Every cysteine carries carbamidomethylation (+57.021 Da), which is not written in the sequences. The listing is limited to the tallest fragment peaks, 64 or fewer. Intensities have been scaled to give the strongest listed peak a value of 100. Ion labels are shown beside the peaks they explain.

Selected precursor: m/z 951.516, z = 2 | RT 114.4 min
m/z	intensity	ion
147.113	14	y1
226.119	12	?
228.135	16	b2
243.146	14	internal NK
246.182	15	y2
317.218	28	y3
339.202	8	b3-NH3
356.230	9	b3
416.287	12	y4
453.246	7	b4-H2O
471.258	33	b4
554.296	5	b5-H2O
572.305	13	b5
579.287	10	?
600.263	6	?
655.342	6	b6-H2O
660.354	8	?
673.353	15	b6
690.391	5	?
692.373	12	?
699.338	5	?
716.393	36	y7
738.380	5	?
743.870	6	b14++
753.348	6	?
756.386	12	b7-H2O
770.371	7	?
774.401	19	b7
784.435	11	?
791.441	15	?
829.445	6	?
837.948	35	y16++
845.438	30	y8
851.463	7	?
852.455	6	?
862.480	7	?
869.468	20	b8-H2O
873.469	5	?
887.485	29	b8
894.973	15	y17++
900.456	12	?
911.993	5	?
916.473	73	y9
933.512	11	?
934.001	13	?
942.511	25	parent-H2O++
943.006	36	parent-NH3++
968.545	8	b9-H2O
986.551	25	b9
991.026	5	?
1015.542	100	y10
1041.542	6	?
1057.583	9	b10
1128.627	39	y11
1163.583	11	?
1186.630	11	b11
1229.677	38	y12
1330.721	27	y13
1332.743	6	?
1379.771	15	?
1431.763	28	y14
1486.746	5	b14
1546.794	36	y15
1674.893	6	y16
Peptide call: INKDTTTIVAEGNEVAVK
Assignment confidence: near certain
Molecular formula: C81H140N22O30
Calculated monoisotopic mass: 1901.0106 Da
Intensity explained: 80%
Bond coverage: 15 of 17
Observed mass: 1901.017 Da
Peptide ends: one end was not made by the enzyme

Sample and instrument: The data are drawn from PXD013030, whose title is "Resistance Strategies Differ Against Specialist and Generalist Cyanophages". Sample conditions: organism: Synechococcus; treatment: cyanophage infection. Proteins were subjected to digestion with trypsin. Instrument used: Q Exactive. Fragmentation used: HCD.